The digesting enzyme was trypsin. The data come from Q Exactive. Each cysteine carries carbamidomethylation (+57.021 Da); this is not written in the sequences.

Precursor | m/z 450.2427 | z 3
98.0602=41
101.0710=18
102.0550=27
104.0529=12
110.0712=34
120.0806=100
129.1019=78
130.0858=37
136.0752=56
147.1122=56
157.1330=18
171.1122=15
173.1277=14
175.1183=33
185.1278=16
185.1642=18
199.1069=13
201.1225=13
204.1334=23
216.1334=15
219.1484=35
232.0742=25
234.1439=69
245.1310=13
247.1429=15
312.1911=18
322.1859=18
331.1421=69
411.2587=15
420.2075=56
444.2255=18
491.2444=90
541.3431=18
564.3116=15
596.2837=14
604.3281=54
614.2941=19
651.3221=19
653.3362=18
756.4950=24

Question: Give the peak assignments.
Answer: y1 +K at 147.1122; y2 +S at 234.1439; y4 +GE at 420.2075; y5 +A at 491.2444; y6 +L at 604.3281; b2 +CA at 232.0742; b3 +V at 331.1421; b4 +I at 444.2255; y1-H2O at 129.1019; y1-NH3 at 130.0858; y2-H2O at 216.1334; b6-H2O at 614.2941; int(LA-CO) at 157.1330; int(AV) at 171.1122; int(SI-CO) at 173.1277; int(LA) at 185.1278; int(SI) at 201.1225; imm E at 102.0550

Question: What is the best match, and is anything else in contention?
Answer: CAVITSILAGESK, probability 0.99

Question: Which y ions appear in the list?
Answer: y1, y2, y4, y5 and y6.